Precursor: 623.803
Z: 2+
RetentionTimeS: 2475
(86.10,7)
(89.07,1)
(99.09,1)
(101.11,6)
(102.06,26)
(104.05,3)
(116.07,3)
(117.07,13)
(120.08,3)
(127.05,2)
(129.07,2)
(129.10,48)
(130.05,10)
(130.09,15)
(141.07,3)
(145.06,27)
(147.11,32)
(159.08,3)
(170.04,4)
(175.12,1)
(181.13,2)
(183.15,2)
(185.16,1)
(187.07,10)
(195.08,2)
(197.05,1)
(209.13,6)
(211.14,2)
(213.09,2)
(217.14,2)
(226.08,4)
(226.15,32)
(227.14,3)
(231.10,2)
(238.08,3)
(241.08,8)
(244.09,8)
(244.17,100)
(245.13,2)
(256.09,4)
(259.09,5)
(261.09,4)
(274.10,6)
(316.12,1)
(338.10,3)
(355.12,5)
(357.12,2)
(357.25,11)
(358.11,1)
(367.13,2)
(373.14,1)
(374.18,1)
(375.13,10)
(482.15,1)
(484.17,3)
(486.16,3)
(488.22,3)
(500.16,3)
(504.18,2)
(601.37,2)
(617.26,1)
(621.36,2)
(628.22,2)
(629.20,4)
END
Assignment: SGEENEMLIPK
How sure: confident
Runners-up: nothing close
Mods: none
Chemical formula: C52H87N13O20S
Calculated mass: 1245.5911 Da
Share of listed intensity explained: 87%
Backbone bonds with an ion: 6 of 10
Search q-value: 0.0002
Taxon: Priestia megaterium
Precursor neutral mass: 1245.591 Da
Annotation: 244.17 is y2+; 129.10 is y1-H2O+; 226.15 is y2-H2O+; 147.11 is y1+; 145.06 is b2+; 102.06 is E immonium; 130.09 is y1-NH3+; 117.07 is a2+; 357.25 is y3+; 187.07 is internal GE; 375.13 is internal NEM; 241.08 is internal EE-H2O; 244.09 is internal EN; 86.10 is L/I immonium; 101.11 is K immonium; 274.10 is b3+; 259.09 is internal EE; 355.12 is internal EEN-H2O; 256.09 is b3-H2O+; 261.09 is internal EM; 226.08 is internal EN-H2O; 629.20 is b6-NH3+; 488.22 is internal NEML; 227.14 is y2-NH3+; 159.08 is internal GE-CO; 104.05 is M immonium; 500.16 is b5-NH3+; 183.15 is internal IP-CO; 211.14 is internal IP; 245.13 is internal ML; 504.18 is internal ENEM; 601.37 is y5+; 357.12 is internal NEM-H2O; 217.14 is internal ML-CO; 127.05 is b2-H2O+; 231.10 is internal EE-CO; 628.22 is b6-H2O+; 373.14 is internal EEN; 374.18 is internal EML; 316.12 is internal GEE

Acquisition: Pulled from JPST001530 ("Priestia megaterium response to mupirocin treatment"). Sample origin: Priestia megaterium NBRC 15308 = ATCC 14581. Proteins were proteolysed with trypsin. Mass spectrometer: Q Exactive.